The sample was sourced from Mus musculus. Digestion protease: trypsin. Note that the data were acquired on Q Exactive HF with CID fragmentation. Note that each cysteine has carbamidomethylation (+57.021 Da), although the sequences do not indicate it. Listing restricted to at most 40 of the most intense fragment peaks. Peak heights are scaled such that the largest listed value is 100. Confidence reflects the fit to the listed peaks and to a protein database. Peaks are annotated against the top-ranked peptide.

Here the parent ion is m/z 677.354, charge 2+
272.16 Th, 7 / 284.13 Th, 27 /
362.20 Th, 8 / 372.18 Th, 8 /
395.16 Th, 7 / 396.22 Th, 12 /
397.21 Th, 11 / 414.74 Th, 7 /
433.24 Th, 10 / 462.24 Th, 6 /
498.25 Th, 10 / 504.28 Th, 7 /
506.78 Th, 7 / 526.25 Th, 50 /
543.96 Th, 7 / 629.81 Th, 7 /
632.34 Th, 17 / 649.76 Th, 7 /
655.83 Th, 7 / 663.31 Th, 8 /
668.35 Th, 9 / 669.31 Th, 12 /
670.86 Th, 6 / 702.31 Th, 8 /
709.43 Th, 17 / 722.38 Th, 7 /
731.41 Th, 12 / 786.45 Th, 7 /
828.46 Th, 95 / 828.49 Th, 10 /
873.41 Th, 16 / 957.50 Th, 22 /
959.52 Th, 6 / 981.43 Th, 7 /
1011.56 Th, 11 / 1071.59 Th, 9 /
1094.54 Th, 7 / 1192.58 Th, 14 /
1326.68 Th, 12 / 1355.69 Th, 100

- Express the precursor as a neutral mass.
  Using (m/z − 1.00728) × 2, the mass is 1352.693 Da.

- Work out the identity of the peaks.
  * 362.20 = y(3)
* 433.24 = y(4)
* 504.28 = y(5)
* 632.34 = y(6)
* 731.41 = y(7)
* 828.46 = y(8)
* 414.74 = y(8) 2+
* 957.50 = y(9)
* 284.13 = b(3)
* 397.21 = b(4)
* 526.25 = b(5)
* 722.38 = b(7)
* 498.25 = a(5)
* 668.35 = p-H2O 2+
* 372.18 = int. ELE
* 396.22 = int. PVQA

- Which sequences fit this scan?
  PGELEPVQAAQSK
Confidence in the match: 0.99
Other possibilities: none close